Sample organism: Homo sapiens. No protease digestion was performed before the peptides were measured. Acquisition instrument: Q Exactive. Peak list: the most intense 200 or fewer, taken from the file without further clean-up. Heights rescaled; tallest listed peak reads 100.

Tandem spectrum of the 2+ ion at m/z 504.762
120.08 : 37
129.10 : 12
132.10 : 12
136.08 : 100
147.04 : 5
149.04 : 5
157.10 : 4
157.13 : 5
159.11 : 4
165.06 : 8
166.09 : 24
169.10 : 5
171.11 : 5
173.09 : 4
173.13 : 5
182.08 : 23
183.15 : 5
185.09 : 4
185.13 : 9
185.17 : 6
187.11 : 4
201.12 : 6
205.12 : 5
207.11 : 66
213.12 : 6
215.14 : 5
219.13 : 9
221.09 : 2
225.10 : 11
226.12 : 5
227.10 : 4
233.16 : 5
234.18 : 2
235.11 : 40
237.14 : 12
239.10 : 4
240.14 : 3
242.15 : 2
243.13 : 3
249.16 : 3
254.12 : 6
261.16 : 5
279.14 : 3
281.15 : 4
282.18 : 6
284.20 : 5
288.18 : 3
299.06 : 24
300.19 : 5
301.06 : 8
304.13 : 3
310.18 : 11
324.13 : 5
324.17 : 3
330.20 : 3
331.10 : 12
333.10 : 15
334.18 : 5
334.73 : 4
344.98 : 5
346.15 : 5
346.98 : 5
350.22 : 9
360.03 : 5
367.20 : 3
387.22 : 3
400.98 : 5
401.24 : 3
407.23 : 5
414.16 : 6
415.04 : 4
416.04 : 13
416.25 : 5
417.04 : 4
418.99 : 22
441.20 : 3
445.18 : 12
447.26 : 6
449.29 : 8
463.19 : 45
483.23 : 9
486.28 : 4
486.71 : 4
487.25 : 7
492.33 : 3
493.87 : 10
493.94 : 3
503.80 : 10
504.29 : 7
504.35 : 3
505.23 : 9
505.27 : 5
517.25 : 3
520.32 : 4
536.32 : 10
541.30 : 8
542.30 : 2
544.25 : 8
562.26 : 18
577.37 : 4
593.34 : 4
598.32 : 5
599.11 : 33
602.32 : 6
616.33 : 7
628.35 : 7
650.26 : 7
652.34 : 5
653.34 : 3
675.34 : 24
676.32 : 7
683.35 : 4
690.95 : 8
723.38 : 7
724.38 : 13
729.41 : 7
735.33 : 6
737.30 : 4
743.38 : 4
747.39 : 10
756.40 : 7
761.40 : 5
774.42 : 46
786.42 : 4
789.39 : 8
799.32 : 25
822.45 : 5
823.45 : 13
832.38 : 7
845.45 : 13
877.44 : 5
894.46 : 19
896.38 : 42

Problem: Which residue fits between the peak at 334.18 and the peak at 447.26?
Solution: For a gap of 113.08, the match is leucine or isoleucine (L/I), with residue mass 113.08.

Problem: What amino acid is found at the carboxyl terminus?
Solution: Y, tyrosine.

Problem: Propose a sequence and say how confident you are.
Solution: YAVLVHSGY
Assignment confidence: 99%
Other contenders: none found

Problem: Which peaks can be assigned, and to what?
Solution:
182.08 y1
463.19 y4
562.26 y5
675.34 y6
774.42 y7
845.45 y8
235.11 b2
334.18 b3
447.26 b4
445.18 y4-H2O
544.25 y5-H2O
756.40 y7-H2O
207.11 a2
284.20 internal AVL
324.17 internal VHS
350.22 internal LVH
449.29 internal VLVH
136.08 immonium Y

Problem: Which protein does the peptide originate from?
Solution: Ubiquitin carboxyl-terminal hydrolase 36 (USP36, Q9P275), residues 368 to 376.

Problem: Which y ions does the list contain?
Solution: y1, y4, y5, y6, y7 and y8.